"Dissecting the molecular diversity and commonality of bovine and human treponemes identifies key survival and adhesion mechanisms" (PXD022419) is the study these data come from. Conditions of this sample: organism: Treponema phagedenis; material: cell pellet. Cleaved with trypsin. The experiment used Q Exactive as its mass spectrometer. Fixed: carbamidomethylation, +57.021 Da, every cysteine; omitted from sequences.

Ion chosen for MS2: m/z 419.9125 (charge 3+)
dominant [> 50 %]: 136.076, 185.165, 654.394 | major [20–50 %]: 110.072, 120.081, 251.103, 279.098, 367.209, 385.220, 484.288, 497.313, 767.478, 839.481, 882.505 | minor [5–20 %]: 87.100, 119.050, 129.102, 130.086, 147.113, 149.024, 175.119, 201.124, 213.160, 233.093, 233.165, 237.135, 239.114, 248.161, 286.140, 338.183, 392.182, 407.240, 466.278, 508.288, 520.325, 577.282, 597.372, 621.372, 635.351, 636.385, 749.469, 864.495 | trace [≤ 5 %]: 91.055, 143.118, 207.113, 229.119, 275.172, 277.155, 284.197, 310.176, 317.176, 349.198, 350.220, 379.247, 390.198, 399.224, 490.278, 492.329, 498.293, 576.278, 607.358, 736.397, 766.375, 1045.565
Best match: VLYDLGLVHTK - 0.99
Calculated mass: 1256.7129 Da | Bonds covered: 9 of 10 | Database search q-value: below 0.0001 | Protein: Leucine--tRNA ligase (leuS, A0AAE6M7K1) | Measured neutral mass: 1256.716 Da | Order not fixed by the main ion series: V1-L2
Identified fragments:
m/z 110.072: H immonium
m/z 129.102: y1-H2O
m/z 130.086: y1-NH3
m/z 136.076: Y immonium
m/z 147.113: y1
m/z 185.165: a2
m/z 201.124: int DL-CO
m/z 213.160: b2
m/z 229.119: int DL
m/z 237.135: int VH
m/z 239.114: int HT
m/z 248.161: y2
m/z 251.103: int YD-CO
m/z 277.155: int LY
m/z 279.098: int YD
m/z 284.197: int LGL
m/z 286.140: int DLG
m/z 338.183: int VHT
m/z 350.220: int LVH
m/z 367.209: y3-H2O
m/z 385.220: y3
m/z 392.182: int LYD
m/z 399.224: int DLGL
m/z 407.240: int GLVH
m/z 466.278: y4-H2O
m/z 484.288: y4
m/z 597.372: y5
m/z 636.385: y6-H2O
m/z 654.394: y6
m/z 749.469: y7-H2O
m/z 767.478: y7
m/z 864.495: y8-H2O
m/z 882.505: y8
m/z 1045.565: y9